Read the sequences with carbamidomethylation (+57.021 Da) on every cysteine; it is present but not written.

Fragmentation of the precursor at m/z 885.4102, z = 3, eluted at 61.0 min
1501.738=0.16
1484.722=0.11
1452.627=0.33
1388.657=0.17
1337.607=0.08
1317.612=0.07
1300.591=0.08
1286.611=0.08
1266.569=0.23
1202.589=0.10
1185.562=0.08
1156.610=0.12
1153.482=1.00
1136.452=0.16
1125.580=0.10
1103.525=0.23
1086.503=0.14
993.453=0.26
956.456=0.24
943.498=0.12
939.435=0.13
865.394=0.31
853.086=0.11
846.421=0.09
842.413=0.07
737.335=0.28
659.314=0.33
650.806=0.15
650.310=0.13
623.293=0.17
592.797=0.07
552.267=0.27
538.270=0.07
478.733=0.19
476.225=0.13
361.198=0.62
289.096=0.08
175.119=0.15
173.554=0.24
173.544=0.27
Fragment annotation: 175.119 is y(1) +R | 361.198 is y(2) +W | 476.225 is y(3) +D | 623.293 is y(4) +F | 737.335 is y(5) +N | 865.394 is y(6) +Q | 993.453 is y(7) +Q | 1153.482 is y(8) +C | 1266.569 is y(9) +I | 1337.607 is y(10) +A | 1452.627 is y(11) +D | 842.413 is b(8) | 956.456 is b(9) +N | 478.733 is b(9)++ | 1103.525 is b(10) +F | 552.267 is b(10)++ | 1202.589 is b(11) +V | 1317.612 is b(12) +D | 659.314 is b(12)++ | 1388.657 is b(13) +A | 1501.738 is b(14) +I | 1136.452 is y(8)-NH3 | 939.435 is b(9)-NH3 | 1086.503 is b(10)-NH3 | 1185.562 is b(11)-NH3 | 592.797 is b(11)-H2O++ | 1300.591 is b(12)-NH3 | 650.310 is b(12)-H2O++ | 650.806 is b(12)-NH3++ | 1484.722 is b(14)-NH3 | 289.096 is internal CQ
ID: QLFHGTSANFVDAICQQNFDWR (prob. 0.99)
Modified residues: only the fixed ones | Calculated mass: 2653.2132 Da | Bond coverage: 14 of 21 | Protein: Protein mono-ADP-ribosyltransferase PARP12 (Parp12, Q8BZ20) | Organism: Mus musculus | Observed mass: 2653.209 Da

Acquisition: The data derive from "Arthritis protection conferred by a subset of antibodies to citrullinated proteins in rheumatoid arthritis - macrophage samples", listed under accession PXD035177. Sample origin: Mus musculus. Conditions of this sample: material: macrophage protein extract; treatment: LPS stimulation overnight; dose: 500 ng/ml LPS; extract: immunoprecipitation with biotinylated monoclonal antibody. Digestion protease: trypsin. Spectra were acquired by HCD fragmentation; the instrument was Orbitrap Fusion Lumos.